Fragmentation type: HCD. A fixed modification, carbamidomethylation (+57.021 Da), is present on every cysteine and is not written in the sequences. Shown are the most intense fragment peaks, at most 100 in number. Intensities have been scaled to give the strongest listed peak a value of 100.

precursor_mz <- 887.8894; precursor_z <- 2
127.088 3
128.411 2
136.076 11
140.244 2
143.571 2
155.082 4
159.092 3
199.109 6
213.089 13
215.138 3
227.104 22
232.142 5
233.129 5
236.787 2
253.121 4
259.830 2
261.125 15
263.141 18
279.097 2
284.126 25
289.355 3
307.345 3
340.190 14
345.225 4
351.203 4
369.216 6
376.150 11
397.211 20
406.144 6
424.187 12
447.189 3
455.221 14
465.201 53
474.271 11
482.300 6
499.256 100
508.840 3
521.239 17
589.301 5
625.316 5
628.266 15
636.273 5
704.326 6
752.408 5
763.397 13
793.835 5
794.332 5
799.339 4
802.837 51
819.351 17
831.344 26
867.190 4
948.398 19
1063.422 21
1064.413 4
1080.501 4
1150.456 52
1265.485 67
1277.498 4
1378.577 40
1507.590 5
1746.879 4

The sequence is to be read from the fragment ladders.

Precursor m/z 887.8894 at 2+ works out to 1773.764 Da neutral mass.

In the y series, reading runs from the C-terminus and begins at water plus a proton (19.018):
y2 232.142: +213.124 = possibly G + R, or N + V
y3 345.225: +113.083 = L/I
y4 474.271: +129.046 = E
y5 589.301: +115.030 = D
y6 704.326: +115.025 = D
y7 819.351: +115.025 = D
y8 948.398: +129.047 = E
y9 1063.422: +115.024 = D
y10 1150.456: +87.034 = S
y11 1265.485: +115.029 = D
y12 1378.577: +113.092 = L/I
What remains between the final y ion and the whole peptide (MH+)? 396.19 = a stretch of undetermined residues

With a proton (1.007) as the starting point, the b ladder from the N-terminus reads:
b? 397.211: +396.204 = a stretch of undetermined residues
b? 625.316: +228.105 = possibly D + L/I, or E + V, or M + P, or N + N

So far the sequence reads [396.204]LDSDEDDDEL[213.124], with masses in place of the unread parts. Each L may be isoleucine.

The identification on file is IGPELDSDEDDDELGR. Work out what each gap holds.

- IGPE: calculated 396.201, observed 396.204
- GR: calculated 213.123, observed 213.124
Peptide mass: 1773.754 Da (calculated).

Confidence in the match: 0.99
Assignments: 127.088 (internal GP-CO), 155.082 (internal GP), 199.109 (internal PE-CO), 227.104 (internal PE), 232.142 (y2), 284.126 (internal GPE), 340.190 (internal PEL), 345.225 (y3), 369.216 (a4), 397.211 (b4), 474.271 (y4), 589.301 (y5), 625.316 (b6), 704.326 (y6), 793.835 (y14-H2O(2+)), 794.332 (y14-NH3(2+)), 802.837 (y14(2+)), 819.351 (y7), 831.344 (y15(2+)), 948.398 (y8), 1063.422 (y9), 1150.456 (y10), 1265.485 (y11), 1378.577 (y12)